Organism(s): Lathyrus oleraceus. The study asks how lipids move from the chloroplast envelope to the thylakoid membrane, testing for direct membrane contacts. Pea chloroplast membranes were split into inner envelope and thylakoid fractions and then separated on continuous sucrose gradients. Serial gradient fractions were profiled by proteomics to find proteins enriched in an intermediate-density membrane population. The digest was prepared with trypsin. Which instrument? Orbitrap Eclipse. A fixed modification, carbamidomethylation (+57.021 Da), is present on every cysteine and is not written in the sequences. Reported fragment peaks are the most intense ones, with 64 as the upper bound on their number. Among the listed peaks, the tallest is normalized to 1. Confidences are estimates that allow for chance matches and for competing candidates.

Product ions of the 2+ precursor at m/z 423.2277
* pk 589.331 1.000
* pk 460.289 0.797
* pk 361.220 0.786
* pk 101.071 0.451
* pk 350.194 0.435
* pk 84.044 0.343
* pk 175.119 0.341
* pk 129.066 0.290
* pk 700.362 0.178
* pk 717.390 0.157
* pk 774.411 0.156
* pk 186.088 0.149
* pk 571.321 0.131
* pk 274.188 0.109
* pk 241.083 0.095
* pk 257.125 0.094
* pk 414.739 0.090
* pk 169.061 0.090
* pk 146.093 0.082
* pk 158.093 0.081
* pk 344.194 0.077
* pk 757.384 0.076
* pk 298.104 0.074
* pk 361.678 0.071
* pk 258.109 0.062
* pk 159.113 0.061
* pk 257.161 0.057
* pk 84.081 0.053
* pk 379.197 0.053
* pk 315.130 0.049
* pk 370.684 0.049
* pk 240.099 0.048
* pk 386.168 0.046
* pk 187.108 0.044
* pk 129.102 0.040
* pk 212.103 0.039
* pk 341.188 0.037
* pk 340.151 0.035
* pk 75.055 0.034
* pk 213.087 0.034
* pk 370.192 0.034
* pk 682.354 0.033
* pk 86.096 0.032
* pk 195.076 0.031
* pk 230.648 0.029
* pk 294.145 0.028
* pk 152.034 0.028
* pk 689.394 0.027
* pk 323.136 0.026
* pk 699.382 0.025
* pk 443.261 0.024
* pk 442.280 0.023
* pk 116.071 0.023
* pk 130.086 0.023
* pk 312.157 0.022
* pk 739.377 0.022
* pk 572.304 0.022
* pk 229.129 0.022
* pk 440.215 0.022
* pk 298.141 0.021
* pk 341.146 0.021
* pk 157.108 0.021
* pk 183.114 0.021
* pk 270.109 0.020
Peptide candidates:
- AGQEVSVR, secure, 99%
Modified residues: none; Monoisotopic mass: 844.4403 Da; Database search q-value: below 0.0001; Taxon: Pisum sativum; Order not shown by the fragments: none
Ion assignments: y1 = 175.119 | y2 = 274.188 | y3 = 361.220 | y4 = 460.289 | y4++ = 230.648 | y5 = 589.331 | y6 = 717.390 | y7 = 774.411 | b2 = 129.066 | b3 = 257.125 | b4 = 386.168 | y1-H2O = 157.108 | y1-NH3 = 158.093 | y2-NH3 = 257.161 | y3-NH3 = 344.194 | y4-H2O = 442.280 | y4-NH3 = 443.261 | y5-H2O = 571.321 | y5-NH3 = 572.304 | y6-H2O = 699.382 | y6-NH3 = 700.362 | y6-H2O++ = 350.194 | y7-NH3 = 757.384 | y7-NH3++ = 379.197 | b3-NH3 = 240.099 | a2 = 101.071 | a3 = 229.129 | internal VS-CO = 159.113 | internal GQ = 186.088 | internal VS = 187.108 | internal QE = 258.109 | internal GQE = 315.130 | imm E-H2O = 84.044